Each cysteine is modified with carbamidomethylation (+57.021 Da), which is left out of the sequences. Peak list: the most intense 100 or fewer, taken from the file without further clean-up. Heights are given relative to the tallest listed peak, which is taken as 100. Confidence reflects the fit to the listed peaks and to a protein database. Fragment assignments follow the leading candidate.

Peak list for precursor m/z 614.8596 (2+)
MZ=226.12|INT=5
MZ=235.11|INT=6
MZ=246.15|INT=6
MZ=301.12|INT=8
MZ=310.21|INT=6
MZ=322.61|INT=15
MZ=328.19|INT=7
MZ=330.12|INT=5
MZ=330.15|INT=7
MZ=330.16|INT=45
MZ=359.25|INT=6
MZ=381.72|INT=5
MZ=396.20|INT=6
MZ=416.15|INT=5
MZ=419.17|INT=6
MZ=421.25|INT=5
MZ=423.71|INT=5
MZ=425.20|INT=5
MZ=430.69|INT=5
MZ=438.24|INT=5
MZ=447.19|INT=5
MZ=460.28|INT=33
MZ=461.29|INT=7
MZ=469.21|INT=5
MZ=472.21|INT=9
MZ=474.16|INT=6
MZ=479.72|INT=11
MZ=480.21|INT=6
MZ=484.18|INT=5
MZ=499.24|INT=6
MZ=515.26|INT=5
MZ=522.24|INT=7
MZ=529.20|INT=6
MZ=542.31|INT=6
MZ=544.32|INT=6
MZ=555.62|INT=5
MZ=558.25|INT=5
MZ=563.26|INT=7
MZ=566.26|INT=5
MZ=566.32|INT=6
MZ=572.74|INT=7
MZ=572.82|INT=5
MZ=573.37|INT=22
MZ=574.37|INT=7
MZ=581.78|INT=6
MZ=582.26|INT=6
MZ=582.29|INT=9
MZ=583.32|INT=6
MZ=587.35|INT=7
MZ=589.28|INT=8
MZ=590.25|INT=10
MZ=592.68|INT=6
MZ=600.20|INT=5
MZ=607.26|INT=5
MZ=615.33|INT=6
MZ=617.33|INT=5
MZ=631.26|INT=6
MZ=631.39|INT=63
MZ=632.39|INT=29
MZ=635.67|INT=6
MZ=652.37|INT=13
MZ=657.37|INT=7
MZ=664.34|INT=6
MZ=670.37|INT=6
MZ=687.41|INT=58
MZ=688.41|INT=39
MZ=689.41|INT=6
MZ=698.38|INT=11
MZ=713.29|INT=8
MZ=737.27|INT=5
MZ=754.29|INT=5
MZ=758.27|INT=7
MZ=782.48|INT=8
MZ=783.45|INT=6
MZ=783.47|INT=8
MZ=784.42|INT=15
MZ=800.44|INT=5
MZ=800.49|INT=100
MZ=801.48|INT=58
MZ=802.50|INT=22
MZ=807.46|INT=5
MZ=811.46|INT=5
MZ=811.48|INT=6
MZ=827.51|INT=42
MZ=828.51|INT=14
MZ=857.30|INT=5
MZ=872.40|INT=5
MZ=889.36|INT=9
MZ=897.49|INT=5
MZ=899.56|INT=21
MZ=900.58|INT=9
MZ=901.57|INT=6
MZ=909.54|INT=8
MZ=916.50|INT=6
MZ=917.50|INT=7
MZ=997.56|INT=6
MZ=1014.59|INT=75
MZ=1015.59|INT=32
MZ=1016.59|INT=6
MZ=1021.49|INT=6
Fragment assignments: 246.15 -> y2, 328.19 -> internal-LDV, 330.16 -> b3, 460.28 -> y4, 461.29 -> y4+i, 542.31 -> b5, 573.37 -> y5, 574.37 -> y5+i, 687.41 -> y6, 688.41 -> y6+i, 782.48 -> y7-18, 783.47 -> y7-17, 800.49 -> y7, 899.56 -> y8, 997.56 -> y9-17, 1014.59 -> y9, 1015.59 -> y9+i, 1016.59 -> y9+2i
Ranking: {"TLDVLNITIAR": 0.99}
Calculated mass: 1227.7187 Da | Precursor error: -11.4 ppm | Matched intensity: 40% | Bond coverage: 7 of 10 | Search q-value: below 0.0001 | Precursor neutral mass: 1227.705 Da | Order not shown by the fragments: T1-L2, T8-I9, A10-R11

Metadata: Sample details: organism: Macaca fascicularis; material: sperm. Cleaved with trypsin. MS instrument: timsTOF Pro.